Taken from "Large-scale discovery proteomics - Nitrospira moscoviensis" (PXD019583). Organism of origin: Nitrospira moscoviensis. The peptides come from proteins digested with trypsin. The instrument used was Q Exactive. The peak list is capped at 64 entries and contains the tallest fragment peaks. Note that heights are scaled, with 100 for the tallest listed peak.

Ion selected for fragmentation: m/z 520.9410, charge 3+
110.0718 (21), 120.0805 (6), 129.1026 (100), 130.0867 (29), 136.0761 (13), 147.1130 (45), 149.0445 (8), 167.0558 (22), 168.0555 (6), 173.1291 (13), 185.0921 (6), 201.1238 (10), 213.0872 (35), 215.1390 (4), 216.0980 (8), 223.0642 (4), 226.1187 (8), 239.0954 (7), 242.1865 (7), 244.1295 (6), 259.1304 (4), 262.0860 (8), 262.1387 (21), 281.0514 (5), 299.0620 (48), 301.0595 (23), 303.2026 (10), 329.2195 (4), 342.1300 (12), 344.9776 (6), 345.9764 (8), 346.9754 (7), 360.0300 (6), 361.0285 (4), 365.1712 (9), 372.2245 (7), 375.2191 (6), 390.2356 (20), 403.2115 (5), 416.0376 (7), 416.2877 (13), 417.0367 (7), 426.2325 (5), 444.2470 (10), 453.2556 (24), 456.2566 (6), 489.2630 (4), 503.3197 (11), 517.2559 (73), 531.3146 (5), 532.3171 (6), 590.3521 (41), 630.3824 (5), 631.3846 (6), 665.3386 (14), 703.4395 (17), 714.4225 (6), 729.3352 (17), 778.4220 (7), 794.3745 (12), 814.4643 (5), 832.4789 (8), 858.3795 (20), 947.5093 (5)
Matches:
  M[+15.9949]RVNPDELSLKDK: almost certain, 99%
Modified residues: oxidation on M1 | Chemical formula: C65H113N19O23S | Precursor error: +2.2 ppm | Share of listed intensity explained: 57% | Bonds covered: 10 of 12 | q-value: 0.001 | Organism: Nitrospira moscoviensis
Peak assignments: 129.1026 = y1-H2O+ | 130.0867 = y1-NH3+ | 147.1130 = y1+ | 244.1295 = y2-H2O+ | 259.1304 = b4++ | 262.1387 = y2+ | 329.2195 = int(SLK) | 342.1300 = int(PDE) | 365.1712 = b6++ | 372.2245 = y3-H2O+ | 375.2191 = a3+ | 390.2356 = y3+ | 403.2115 = b3+ | 444.2470 = int(SLKD) | 453.2556 = b4-CH4SO+ | 489.2630 = a4+ | 503.3197 = y4+ | 517.2559 = b4+ | 590.3521 = y5+ | 665.3386 = b6-CH4SO+ | 703.4395 = y6+ | 729.3352 = b6+ | 814.4643 = y7-H2O+ | 832.4789 = y7+ | 858.3795 = b7+ | 947.5093 = y8+